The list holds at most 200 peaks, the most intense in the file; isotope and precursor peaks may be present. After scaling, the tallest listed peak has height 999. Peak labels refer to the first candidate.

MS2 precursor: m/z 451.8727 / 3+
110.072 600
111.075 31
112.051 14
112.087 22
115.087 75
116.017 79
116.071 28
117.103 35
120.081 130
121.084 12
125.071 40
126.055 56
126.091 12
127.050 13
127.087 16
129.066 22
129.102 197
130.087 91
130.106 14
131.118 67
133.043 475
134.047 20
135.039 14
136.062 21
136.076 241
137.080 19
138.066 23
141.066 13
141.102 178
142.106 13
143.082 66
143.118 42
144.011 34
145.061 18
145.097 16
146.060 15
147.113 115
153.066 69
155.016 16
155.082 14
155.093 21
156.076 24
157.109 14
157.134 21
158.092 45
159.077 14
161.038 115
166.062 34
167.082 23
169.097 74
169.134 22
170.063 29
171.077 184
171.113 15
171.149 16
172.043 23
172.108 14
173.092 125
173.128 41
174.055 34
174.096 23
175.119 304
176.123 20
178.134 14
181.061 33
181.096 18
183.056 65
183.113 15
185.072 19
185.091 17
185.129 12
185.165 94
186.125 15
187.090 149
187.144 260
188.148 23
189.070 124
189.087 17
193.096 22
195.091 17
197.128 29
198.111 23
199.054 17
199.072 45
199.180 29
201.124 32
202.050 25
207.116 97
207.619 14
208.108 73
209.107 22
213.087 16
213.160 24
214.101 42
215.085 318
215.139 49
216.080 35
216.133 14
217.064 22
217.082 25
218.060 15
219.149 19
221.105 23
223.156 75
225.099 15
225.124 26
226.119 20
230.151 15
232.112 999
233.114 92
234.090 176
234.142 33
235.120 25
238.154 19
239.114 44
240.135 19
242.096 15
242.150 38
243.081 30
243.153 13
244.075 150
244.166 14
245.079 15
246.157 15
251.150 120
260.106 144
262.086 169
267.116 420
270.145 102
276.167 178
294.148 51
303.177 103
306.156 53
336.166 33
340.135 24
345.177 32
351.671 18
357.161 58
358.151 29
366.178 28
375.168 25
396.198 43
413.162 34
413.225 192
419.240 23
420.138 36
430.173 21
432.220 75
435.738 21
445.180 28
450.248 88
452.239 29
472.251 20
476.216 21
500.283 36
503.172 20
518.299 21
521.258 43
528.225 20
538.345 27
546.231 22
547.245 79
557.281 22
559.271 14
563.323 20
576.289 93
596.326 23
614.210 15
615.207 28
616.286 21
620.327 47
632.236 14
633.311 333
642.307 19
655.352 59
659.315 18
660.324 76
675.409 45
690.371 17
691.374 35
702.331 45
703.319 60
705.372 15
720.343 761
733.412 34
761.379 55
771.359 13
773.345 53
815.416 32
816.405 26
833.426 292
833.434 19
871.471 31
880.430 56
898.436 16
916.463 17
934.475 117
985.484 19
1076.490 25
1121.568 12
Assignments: 175.119 y1 +R | 276.167 y2 +T | 413.225 y3 +H | 207.116 y3(2+) | 576.289 y4 +Y | 633.311 y5 +G | 720.343 y6 +S | 833.426 y7 +L | 934.475 y8 +T | 260.106 b2 +C[Carbamidomethyl]V | 420.138 b3 +C[Carbamidomethyl] | 157.109 y1-H2O | 158.092 y1-NH3 | 396.198 y3-NH3 | 198.111 y3-H2O(2+) | 616.286 y5-NH3 | 702.331 y6-H2O | 703.319 y6-NH3 | 351.671 y6-H2O(2+) | 815.416 y7-H2O | 816.405 y7-NH3 | 916.463 y8-H2O | 1076.490 y9-H2O | 242.096 b2-H2O | 503.172 b4-H2O | 133.043 a1 | 232.112 a2 | 127.050 int SG-H2O | 145.061 int SG | 173.128 int LS-CO | 183.113 int LS-H2O | 187.144 int TL-CO | 197.128 int TL-H2O | 201.124 int LS | 215.139 int TL | 221.105 int HT-H2O | 234.090 int C[Carbamidomethyl]T-CO | 239.114 int HT | 244.075 int C[Carbamidomethyl]T-H2O | 262.086 int C[Carbamidomethyl]T | 357.161 int C[Carbamidomethyl]TL-H2O | 358.151 int GYH | 375.168 int C[Carbamidomethyl]TL | 445.180 int SGYH | 110.072 immonium H | 112.087 immonium R-NH3 | 136.076 immonium Y | 111.075 immonium H 13C | 134.047 a1 13C | 137.080 immonium Y 13C | 176.123 y1 13C | 188.148 int TL-CO 13C | 207.619 y3(2+) 13C | 233.114 a2 13C | 245.079 int C[Carbamidomethyl]T-H2O 13C
Best hit: C[Carbamidomethyl]VC[Carbamidomethyl]TLSGYHTR (0.99)
Formula: C55H88N18O18S2
Calculated monoisotopic mass: 1352.5965 Da
Precursor mass error: -0.2 ppm
Matched intensity: 51%
Protein: Probable cytosolic iron-sulfur protein assembly protein Ciao1 (LOC118266746, A0A2H1WFC0)
Location: 243-253
Taxon: Spodoptera frugiperda
Observed mass: 1352.596 Da

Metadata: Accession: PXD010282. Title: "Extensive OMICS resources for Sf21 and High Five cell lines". Species in the dataset: Spodoptera frugiperda and Trichoplusia ni. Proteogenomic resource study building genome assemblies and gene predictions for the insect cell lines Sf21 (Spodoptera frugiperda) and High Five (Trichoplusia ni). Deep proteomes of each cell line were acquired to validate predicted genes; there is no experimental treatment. Sample conditions: strain: Sf21; material: cells; extract: tryptic peptides, high pH reversed-phase prefractionated; method: MaxQuant Andromeda peak list, HCD FTMS. Protease for the digest: trypsin. Multiply charged fragments may be listed at their singly charged m/z, since the data were charge-deconvoluted.